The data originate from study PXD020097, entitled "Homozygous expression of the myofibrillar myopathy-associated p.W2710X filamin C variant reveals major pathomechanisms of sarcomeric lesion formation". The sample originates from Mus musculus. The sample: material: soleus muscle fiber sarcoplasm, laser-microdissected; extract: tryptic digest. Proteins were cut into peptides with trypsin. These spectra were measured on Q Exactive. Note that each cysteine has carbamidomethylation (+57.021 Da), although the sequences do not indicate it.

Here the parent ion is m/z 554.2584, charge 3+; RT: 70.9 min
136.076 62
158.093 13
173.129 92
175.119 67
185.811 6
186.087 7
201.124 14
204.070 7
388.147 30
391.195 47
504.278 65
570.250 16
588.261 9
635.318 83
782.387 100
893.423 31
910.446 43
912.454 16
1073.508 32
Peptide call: SISDNAYQFMLTDR
Confidence: 99%
Competing matches: -
Formula: C71H109N19O25S
Error: -1.7 ppm
Explained intensity: 96%
Backbone bonds with an ion: 8 of 13
Measured neutral mass: 1659.753 Da
Order not shown by the fragments: S1-I2, S3-A6, T12-D13
What each peak is: 136.076 is imm. Y, 158.093 is y1-NH3, 173.129 is a2, 175.119 is y1, 186.087 is internal NA, 201.124 is b2, 388.147 is internal SDNA, 391.195 is y3, 504.278 is y4, 570.250 is b6-H2O, 588.261 is b6, 635.318 is y5, 782.387 is y6, 893.423 is y7-NH3, 910.446 is y7, 1073.508 is y8